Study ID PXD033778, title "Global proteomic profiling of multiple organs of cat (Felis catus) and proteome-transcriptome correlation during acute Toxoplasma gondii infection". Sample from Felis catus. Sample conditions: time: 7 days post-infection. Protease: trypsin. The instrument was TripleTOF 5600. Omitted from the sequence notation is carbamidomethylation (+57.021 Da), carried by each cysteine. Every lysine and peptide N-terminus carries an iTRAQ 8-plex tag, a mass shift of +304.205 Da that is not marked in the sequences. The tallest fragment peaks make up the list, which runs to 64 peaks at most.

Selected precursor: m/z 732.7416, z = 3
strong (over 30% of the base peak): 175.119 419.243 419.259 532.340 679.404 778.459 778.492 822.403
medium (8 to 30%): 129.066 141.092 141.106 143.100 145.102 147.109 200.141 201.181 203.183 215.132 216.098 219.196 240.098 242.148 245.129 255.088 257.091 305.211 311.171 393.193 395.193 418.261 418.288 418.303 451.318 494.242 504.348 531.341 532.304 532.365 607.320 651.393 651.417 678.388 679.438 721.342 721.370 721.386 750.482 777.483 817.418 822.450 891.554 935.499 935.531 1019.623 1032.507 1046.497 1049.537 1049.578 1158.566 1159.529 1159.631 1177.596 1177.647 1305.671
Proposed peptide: NIFVLQQNLTNITMSR
Estimated probability: 99%
Mods: only the fixed ones
Mass error: -0.4 ppm
Explained intensity: 48%
Bonds covered: 13 of 15
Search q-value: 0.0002
Peak identities: 175.12 y1, 216.10 internal TN, 242.15 internal LQ, 245.13 y2-NH3, 305.21 whole tag, 393.19 y3, 419.26 b1, 494.24 y4, 504.35 a2, 532.34 b2, 607.32 y5, 651.42 a3, 679.40 b3, 721.37 y6, 822.40 y7, 891.55 b5, 935.50 y8, 1019.62 b6, 1032.51 y9-NH3, 1049.54 y9, 1177.60 y10, 1305.67 y11